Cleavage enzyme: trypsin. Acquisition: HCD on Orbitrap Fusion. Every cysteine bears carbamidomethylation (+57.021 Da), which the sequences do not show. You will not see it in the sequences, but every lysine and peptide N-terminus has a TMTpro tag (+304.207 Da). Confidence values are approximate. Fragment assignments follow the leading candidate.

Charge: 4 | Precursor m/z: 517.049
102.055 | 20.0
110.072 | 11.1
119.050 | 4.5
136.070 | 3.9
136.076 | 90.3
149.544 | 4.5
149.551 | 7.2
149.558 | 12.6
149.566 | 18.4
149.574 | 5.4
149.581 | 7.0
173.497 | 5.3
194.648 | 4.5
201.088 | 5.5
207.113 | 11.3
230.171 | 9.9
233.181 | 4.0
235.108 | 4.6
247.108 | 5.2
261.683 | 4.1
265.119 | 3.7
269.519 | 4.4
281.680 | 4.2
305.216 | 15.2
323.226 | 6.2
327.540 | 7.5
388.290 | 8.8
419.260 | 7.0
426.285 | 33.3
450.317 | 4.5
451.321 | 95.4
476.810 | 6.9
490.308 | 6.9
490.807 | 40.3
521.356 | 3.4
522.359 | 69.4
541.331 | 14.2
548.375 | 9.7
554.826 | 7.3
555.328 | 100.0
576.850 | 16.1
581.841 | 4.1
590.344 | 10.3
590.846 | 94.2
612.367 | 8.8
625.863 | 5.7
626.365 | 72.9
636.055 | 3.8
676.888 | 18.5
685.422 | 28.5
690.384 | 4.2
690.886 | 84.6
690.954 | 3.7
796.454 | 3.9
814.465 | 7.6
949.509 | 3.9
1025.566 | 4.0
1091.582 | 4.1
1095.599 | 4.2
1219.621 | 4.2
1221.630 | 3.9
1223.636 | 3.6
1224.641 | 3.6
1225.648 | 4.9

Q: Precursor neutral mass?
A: Mass (neutral) 2064.167 Da, computed as (m/z − 1.00728) × 4.

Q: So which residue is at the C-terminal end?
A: Lysine (K).

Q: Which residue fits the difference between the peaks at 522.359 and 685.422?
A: The residue mass of tyrosine (Y) is 163.063, which matches the gap of 163.063.

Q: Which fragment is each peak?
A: [(451.321, "y1 +K"), (522.359, "y2 +A"), (261.683, "y2 2+"), (685.422, "y3 +Y"), (814.465, "y4 +E"), (419.260, "b1 +N"), (426.285, "b2 2+ +K"), (490.807, "b3 2+ +E"), (555.328, "b4 2+ +E"), (590.846, "b5 2+ +A"), (626.365, "b6 2+ +A"), (690.886, "b7 2+ +E"), (796.454, "y4-H2O"), (581.841, "b5-H2O 2+"), (201.088, "int EA"), (207.113, "int YA-CO"), (235.108, "int YA"), (102.055, "E immonium"), (136.076, "Y immonium"), (305.216, "cleaved tag")]

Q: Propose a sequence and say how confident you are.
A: NKEEAAEYAK
Conf.: confident, 99%

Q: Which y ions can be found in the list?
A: y1, y2, y3 and y4.

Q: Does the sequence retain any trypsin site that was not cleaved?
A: 1; cleavage was missed after K2.

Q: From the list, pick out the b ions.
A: b1, b2, b3, b4, b5, b6 and b7.